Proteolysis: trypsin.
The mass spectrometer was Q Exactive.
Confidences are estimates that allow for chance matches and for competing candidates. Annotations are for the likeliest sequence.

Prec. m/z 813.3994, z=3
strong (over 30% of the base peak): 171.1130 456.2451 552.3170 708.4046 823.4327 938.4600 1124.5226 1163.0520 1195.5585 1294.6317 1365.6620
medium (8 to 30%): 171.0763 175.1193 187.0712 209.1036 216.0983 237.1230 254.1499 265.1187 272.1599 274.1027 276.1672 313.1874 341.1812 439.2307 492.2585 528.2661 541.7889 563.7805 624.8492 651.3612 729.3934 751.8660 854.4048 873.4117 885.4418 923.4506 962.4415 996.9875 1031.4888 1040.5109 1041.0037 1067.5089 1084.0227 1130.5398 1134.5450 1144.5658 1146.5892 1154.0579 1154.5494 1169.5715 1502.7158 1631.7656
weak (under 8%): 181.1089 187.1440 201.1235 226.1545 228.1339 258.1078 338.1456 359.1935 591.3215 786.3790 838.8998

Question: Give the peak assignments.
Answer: b2 171.1130, y1 175.1193, int HA-CO 181.1089, int GE 187.0712, int HA 209.1036, int VAG 228.1339, int YT-CO 237.1230, b3-H2O 254.1499, int AGE 258.1078, int YT 265.1187, b3 272.1599, y2 276.1672, int EHA 338.1456, b4-H2O 341.1812, b4 359.1935, y3 439.2307, b10-H2O(2+) 528.2661, y4 552.3170, b11-H2O(2+) 563.7805, y6 708.4046, y14(2+) 751.8660, y7 823.4327, y17(2+) 923.4506, y8 938.4600, y18(2+) 996.9875, y19(2+) 1040.5109, y19(2+) isotope 1041.0037, y9 1067.5089, y20(2+) 1084.0227, y10 1124.5226, y21(2+) 1134.5450, b11 1144.5658, y22-H2O(2+) 1154.0579, y22-NH3(2+) 1154.5494, y22(2+) 1163.0520, y11 1195.5585, y12 1294.6317, y13 1365.6620, y14 1502.7158, y15 1631.7656

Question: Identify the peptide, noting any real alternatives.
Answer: {"IGTSSFTLEHAVAGEDDGVLYTR": 0.99}

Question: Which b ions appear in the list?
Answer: b2, b3, b4 and b11.

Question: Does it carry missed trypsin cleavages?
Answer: No site was missed.